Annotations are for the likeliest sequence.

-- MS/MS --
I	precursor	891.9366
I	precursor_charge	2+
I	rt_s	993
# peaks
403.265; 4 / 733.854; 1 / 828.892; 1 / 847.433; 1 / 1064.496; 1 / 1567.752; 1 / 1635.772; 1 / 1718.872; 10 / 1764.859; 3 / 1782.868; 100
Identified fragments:
1782.868 p
403.265 y4
1064.496 y10
1567.752 y15
733.854 y14^2
847.433 b8
Assignment: KSTPYAAQM[Oxidation]AAEDAGKK (0.90)
Mass error: -1.8 ppm
Share of listed intensity explained: 87%
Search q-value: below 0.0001
Source protein: Small ribosomal subunit protein uS11 (rpsK, B8H4F7)
Precursor neutral mass: 1781.859 Da
Order not shown by the fragments: K1-S2, P4-A7, M9-D13, A14-K17

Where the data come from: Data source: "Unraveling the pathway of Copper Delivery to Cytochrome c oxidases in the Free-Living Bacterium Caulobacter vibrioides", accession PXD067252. Sample organism: Caulobacter vibrioides NA1000. The enzyme used for digestion was trypsin. Source instrument: timsTOF Pro.